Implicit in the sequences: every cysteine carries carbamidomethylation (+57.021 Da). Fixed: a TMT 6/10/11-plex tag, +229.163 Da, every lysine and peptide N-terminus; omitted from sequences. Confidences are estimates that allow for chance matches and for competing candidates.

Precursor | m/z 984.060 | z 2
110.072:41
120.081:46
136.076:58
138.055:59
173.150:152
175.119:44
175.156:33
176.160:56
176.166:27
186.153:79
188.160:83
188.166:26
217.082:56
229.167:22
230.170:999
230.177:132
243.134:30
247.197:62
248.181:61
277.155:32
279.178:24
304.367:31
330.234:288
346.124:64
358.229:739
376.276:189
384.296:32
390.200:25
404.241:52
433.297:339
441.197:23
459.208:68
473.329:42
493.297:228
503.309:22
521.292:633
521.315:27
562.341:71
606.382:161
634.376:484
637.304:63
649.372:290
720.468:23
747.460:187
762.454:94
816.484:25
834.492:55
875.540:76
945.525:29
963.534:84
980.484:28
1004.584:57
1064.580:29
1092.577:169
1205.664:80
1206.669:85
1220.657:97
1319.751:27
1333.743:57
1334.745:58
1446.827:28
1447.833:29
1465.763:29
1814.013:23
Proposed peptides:
1) QYIISEELISEGK [99%]
Formula: C83[13C]8H149N17[15N]2O28
Calculated monoisotopic mass: 1966.1029 Da
Explained intensity: 81%
Bonds covered: 12 of 12
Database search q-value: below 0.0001
Protein's organism: Homo sapiens
Precursor neutral mass: 1966.105 Da
Stretches of unproven order: none
Peak identities: 136.076 = imm Y | 217.082 = SE internal | 230.170 = intact tag | 243.134 = EL internal | 277.155 = YI internal | 330.234 = a1 | 346.124 = SEE internal | 358.229 = b1 | 376.276 = y1 | 433.297 = y2 | 459.208 = ISEE internal | 493.297 = a2 | 521.292 = b2 | 562.341 = y3 | 606.382 = a3 | 634.376 = b3 | 649.372 = y4 | 747.460 = b4 | 762.454 = y5 | 816.484 = b5-H2O | 834.492 = b5 | 875.540 = y6 | 945.525 = b6-H2O | 963.534 = b6 | 1004.584 = y7 | 1064.580 = a7 | 1092.577 = b7 | 1205.664 = b8 | 1206.669 = b8 13C | 1220.657 = y9 | 1333.743 = y10 | 1334.745 = y10 13C | 1446.827 = y11 | 1447.833 = y11 13C

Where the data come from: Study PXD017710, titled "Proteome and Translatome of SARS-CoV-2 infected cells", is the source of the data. Source organism: Homo sapiens. Recorded for this sample: run type: fraction series; material: cells; fraction: 4. The peptides come from proteins digested with trypsin. Instrument: Q Exactive HF, HCD.